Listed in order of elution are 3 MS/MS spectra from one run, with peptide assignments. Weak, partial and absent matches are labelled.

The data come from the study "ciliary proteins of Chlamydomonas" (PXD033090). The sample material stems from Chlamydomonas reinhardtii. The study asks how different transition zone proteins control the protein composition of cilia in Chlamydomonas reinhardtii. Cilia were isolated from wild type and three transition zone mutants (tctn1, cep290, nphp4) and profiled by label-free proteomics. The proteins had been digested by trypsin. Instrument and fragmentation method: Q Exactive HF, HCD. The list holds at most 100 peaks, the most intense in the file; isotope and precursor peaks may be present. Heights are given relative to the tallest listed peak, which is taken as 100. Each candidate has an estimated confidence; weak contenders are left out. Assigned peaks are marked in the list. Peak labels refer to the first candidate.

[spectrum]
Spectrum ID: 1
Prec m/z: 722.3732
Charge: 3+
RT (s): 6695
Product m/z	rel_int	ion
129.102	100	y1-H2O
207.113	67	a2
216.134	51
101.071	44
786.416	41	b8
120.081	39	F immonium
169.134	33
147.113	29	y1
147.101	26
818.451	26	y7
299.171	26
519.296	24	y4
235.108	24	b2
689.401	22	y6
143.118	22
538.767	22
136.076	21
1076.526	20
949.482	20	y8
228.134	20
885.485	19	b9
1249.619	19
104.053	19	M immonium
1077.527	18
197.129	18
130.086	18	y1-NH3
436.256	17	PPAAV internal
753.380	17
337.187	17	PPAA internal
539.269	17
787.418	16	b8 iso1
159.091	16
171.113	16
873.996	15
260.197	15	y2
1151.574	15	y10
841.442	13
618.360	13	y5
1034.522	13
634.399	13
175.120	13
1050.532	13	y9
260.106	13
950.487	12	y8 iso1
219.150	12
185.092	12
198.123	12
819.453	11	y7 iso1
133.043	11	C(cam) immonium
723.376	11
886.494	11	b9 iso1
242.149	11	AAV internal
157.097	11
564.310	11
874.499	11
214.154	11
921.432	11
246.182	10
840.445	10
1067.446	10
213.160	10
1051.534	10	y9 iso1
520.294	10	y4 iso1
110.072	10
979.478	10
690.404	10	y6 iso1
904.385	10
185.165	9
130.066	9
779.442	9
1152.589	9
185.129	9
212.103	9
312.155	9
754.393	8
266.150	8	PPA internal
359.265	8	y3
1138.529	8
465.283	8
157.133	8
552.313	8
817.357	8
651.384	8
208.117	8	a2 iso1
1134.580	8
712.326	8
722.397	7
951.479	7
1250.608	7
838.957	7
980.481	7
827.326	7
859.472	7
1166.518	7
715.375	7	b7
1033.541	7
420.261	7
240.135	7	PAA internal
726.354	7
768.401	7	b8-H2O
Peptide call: SFSKPPAAVQ(deam)TTMEAVC(cam)VLK
Conf.: 75%
Next best: SFSKPPAAVQTTMEAVC(cam)VLK as its M+1 isotope (prob. 10%)
Protein: AAA+ ATPase domain-containing protein (CHLRE_14g627576v5, A0A2K3CYE9) | Protein positions: 2850-2869

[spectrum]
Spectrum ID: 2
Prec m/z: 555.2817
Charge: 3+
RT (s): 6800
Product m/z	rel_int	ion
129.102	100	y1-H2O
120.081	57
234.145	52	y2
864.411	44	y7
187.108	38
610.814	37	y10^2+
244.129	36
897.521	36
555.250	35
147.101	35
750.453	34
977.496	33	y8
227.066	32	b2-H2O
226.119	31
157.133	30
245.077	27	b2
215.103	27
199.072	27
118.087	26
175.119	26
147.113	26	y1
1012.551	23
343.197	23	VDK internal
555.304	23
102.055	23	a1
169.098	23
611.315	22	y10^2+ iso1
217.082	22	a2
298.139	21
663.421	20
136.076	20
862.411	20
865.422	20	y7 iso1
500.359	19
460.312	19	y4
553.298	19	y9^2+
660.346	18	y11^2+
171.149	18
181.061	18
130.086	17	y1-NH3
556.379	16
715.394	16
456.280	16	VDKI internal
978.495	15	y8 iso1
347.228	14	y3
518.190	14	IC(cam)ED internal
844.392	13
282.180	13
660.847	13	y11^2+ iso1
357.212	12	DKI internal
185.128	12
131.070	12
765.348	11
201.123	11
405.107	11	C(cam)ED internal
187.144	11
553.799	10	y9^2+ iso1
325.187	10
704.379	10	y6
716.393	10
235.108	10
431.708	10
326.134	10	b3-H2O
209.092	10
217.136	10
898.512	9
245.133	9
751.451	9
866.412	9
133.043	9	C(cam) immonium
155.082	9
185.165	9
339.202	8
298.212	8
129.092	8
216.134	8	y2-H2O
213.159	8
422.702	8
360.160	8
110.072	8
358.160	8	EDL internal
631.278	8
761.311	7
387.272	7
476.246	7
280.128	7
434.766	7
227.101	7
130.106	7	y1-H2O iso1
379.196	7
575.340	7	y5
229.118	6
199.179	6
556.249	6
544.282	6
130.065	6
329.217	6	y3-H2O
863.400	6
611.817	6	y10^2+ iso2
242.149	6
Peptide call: EDVVDKIC(cam)EDLLSK as its M+1 isotope
Conf.: 99%
Next best: none in contention
PTMs: carbamidomethylation on C8

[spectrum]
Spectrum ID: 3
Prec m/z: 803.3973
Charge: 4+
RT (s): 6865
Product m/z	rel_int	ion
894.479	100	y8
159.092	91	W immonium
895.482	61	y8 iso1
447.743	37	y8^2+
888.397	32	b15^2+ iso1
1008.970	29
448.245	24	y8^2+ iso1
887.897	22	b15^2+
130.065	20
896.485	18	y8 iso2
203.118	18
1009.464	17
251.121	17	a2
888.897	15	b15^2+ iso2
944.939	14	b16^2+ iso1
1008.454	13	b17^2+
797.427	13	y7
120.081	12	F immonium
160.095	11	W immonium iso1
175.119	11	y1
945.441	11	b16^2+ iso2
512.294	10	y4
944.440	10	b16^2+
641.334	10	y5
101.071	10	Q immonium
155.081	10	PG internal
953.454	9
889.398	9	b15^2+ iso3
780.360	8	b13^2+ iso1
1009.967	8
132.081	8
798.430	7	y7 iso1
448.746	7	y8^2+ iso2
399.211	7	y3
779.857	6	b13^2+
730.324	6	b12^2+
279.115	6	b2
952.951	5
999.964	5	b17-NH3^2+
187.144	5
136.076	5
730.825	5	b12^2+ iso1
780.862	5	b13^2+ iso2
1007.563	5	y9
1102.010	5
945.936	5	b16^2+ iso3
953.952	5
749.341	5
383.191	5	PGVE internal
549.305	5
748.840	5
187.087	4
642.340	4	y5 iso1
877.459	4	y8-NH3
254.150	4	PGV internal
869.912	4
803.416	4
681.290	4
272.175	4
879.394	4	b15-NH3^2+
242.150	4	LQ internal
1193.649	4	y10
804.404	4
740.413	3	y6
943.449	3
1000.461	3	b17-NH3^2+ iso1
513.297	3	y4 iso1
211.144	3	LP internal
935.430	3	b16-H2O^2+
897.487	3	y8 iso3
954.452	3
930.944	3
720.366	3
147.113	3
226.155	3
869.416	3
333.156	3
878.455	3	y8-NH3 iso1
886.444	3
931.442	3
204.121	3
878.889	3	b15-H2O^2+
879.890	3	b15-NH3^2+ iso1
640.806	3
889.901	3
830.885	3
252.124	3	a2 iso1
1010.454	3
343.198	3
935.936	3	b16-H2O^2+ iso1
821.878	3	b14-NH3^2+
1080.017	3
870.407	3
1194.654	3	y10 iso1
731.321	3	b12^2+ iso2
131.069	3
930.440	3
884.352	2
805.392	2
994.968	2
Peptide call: FMTDTQFSHHQVVTDLQWLPGVEISHR as its M+2 isotope
Conf.: 80%
Next best: FMTDTQFSHHQVVTDLQ(deam)WLPGVEISHR as its M+1 isotope (prob. 20%)